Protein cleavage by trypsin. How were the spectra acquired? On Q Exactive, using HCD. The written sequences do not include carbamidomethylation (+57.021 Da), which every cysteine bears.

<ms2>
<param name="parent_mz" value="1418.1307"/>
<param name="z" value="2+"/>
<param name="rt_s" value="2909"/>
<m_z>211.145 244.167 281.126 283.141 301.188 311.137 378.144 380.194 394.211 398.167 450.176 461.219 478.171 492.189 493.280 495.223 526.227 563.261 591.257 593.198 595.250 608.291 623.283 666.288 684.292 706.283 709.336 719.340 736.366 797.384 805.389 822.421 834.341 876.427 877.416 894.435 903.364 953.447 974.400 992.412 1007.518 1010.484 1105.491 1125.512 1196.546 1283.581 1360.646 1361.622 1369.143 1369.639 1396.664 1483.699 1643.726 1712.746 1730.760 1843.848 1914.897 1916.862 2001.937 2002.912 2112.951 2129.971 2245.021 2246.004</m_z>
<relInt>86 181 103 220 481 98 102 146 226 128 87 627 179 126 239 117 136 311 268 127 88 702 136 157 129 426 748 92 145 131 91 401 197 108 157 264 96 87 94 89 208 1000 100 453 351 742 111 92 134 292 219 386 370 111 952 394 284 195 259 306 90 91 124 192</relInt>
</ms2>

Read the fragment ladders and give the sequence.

Precursor record: m/z 1418.1307 | charge 2+ | neutral mass 2834.247 Da.

With water plus a proton (19.018) as the starting point, the y ladder from the C-terminus reads:
y2 244.167: +225.149 = tentatively K + P, order unknown
y3 301.188: +57.021 = G
y4 461.219: +160.031 = C(+57.02)
y5 608.291: +147.072 = F
y6 709.336: +101.045 = T
y7 822.421: +113.085 = L/I
y9 1010.484: +188.063 = tentatively G + M, or S + T, order unknown
y10 1125.512: +115.028 = D
y11 1196.546: +71.034 = A
y12 1283.581: +87.035 = S
y13 1396.664: +113.083 = L/I
y14 1483.699: +87.035 = S
y15 1643.726: +160.027 = C(+57.02)
y16 1730.760: +87.034 = S
y17 1843.848: +113.088 = L/I
y18 1914.897: +71.049 = A
y20 2129.971: +215.074 = tentatively N + T, or Q + S, order unknown
Spacing between the final y ion and MH+: 705.28 = a gap, not read here

b ladder, starting at 1.007 for a proton, read from the N-terminus:
b2 211.145: +210.138 = tentatively L/I + P, order unknown
b3 378.144: +166.999 = S(+79.97)
b4 492.189: +114.045 = N
b5 591.257: +99.068 = V
b6 706.283: +115.026 = D
b7 834.341: +128.058 = Q
b9 992.412: +158.071 = tentatively A + S, or G + T, order unknown
b10 1105.491: +113.079 = L/I

Between the cleavages of b 834.341 and y 1914.897, by the precursor mass: 87.02 = S

These steps get as far as {210.138}S(+79.97)NVDQSALSCSLSAD{188.063}LTFCG{225.149}, leaving the gaps open. L is written for L/I.

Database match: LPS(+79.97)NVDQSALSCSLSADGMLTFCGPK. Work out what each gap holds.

- LP: calculated 210.137, observed 210.138
- GM: calculated 188.062, observed 188.063
- PK: calculated 225.148, observed 225.149
The peptide's calculated mass is 2834.233 Da.

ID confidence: 0.98
Fragment assignments: 211.145: b2, 244.167: y2, 301.188: y3, 378.144: b3, 394.211: b4-H3PO4, 461.219: y4, 478.171: internal PS(+79.97)NV, 492.189: b4, 493.280: b5-H3PO4, 563.261: a5, 591.257: b5, 593.198: internal PS(+79.97)NVD, 608.291: y5, 706.283: b6, 709.336: y6, 736.366: b7-H3PO4, 805.389: y7-NH3, 822.421: y7, 834.341: b7, 894.435: b9-H3PO4, 903.364: b8-H2O, 974.400: b9-H2O, 992.412: b9, 1007.518: b10-H3PO4, 1010.484: y9, 1105.491: b10, 1125.512: y10, 1196.546: y11, 1283.581: y12, 1369.143: precursor-H3PO4 2+, 1369.639: precursor-H3PO4 2+ M+1, 1396.664: y13, 1483.699: y14, 1643.726: y15, 1712.746: y16-H2O, 1730.760: y16, 1843.848: y17, 1914.897: y18, 2112.951: y20-NH3, 2129.971: y20, 2245.021: y21